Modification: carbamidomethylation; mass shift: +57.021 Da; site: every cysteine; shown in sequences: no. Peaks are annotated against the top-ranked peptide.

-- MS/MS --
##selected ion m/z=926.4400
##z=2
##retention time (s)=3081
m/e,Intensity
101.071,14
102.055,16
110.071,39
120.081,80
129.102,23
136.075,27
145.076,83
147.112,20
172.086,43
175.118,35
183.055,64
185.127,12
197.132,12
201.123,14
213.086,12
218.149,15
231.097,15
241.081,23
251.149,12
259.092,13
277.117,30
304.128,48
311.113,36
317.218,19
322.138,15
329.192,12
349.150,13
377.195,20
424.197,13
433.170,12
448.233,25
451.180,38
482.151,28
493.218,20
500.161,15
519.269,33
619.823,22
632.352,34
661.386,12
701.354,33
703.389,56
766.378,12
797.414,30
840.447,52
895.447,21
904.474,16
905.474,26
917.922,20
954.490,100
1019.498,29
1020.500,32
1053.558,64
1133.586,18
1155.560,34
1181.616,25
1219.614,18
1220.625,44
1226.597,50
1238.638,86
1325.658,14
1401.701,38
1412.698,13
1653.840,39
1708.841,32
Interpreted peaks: 101.071 -> immonium Q, 102.055 -> immonium E, 110.071 -> immonium H, 120.081 -> immonium F, 136.075 -> immonium Y, 175.118 -> y1, 185.127 -> int AL, 277.117 -> int FE, 304.128 -> b3-18, 322.138 -> b3, 349.150 -> int YGQ, 377.195 -> y3, 433.170 -> b4-18, 448.233 -> y4, 451.180 -> b4, 519.269 -> y5, 619.823 -> y12(2+), 632.352 -> y6, 701.354 -> y13(2+), 703.389 -> y7, 840.447 -> y8, 917.922 -> prec-17(2+), 954.490 -> y9, 1053.558 -> y10, 1181.616 -> y11, 1238.638 -> y12, 1401.701 -> y13
Proposed peptide: SSFEYGQVNHALAAAMR
Match confidence: 0.99
Alternative assignments: -
Elemental formula: C80H122N24O25S
Calculated mass: 1850.8734 Da
Error: -4.3 ppm
Source protein: Gamma-tubulin complex component 2 (TUBGCP2, Q9BSJ2)
Species: Homo sapiens
Measured neutral mass: 1850.865 Da
Order not shown by the fragments: S1-F3, A15-M16
Likely also present: EEDGSLSLDGADSTGVVAK (2+), giving 147.112 -> y1, 218.149 -> y2, 259.092 -> b2, 317.218 -> y3, 661.386 -> y7, 904.474 -> y10, 1019.498 -> y11, 1219.614 -> y13

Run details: Material from Homo sapiens was analysed. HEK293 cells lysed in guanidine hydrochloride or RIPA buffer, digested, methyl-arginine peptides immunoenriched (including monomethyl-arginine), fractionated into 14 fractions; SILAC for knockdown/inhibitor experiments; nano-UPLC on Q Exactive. The sample: strain: HEK293; material: cells; extract: total proteome; method: SILAC labelling; fraction: 06. Digested with trypsin. Fragmentation used: HCD.